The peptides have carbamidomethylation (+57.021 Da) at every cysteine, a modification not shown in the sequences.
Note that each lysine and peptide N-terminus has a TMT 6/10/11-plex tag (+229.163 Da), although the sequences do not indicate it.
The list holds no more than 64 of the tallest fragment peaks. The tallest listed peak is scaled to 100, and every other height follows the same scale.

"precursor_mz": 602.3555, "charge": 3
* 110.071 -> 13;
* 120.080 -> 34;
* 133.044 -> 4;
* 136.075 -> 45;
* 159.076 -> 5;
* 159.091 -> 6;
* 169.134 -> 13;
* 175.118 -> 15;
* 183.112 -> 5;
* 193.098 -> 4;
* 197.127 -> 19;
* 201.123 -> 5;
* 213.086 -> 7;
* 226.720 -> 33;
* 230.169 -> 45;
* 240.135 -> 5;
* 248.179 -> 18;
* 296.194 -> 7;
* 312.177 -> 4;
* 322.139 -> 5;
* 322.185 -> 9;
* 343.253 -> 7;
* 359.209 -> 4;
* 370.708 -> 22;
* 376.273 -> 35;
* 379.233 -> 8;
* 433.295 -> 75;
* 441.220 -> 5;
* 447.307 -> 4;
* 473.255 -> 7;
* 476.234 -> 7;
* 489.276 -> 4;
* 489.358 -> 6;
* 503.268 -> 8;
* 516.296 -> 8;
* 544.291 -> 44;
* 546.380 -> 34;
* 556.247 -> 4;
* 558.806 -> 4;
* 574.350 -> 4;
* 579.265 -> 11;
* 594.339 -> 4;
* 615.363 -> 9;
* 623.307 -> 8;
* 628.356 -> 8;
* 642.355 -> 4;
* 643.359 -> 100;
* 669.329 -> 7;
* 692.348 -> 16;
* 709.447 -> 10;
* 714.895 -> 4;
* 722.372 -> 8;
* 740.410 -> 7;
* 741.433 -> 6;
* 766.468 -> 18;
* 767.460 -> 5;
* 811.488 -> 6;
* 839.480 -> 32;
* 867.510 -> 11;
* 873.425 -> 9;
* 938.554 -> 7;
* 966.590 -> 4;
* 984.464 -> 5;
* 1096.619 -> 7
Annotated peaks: y1 376.273, y2 433.295, y3 546.380, y4 709.447, y5 766.468, y6 867.510, y7 966.590, b1 359.209, b2 473.255, b3 544.291, b4 643.359, b5 740.410, b6 839.480, b7 938.554, b9 1096.619, a3 516.296, a4 615.363, a6 811.488, int. TG 159.076, int. VP-CO 169.134, int. VT-H2O 183.112, int. VP 197.127, int. VT 201.123, int. VPV 296.194, int. TGY 322.139, Imm-Y 136.075, whole tag 230.169, y5 isotope 767.460
Possible identities:
1. ENAVPVVTGYLGK | 0.99
Modifications: only the fixed ones | Formula: C77[13C]8H139N17[15N]2O23 | Matched intensity: 64% | Backbone bonds with an ion: 12 of 12 | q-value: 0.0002 | Measured neutral mass: 1804.045 Da | Residues the ladder does not order: none

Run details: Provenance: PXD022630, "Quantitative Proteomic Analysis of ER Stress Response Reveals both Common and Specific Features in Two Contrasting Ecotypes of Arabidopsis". Taxonomy: Arabidopsis thaliana. Conditions of this sample: material: whole seedlings. Enzymatic digestion was performed using trypsin. Fragmentation: HCD; instrument: Q Exactive.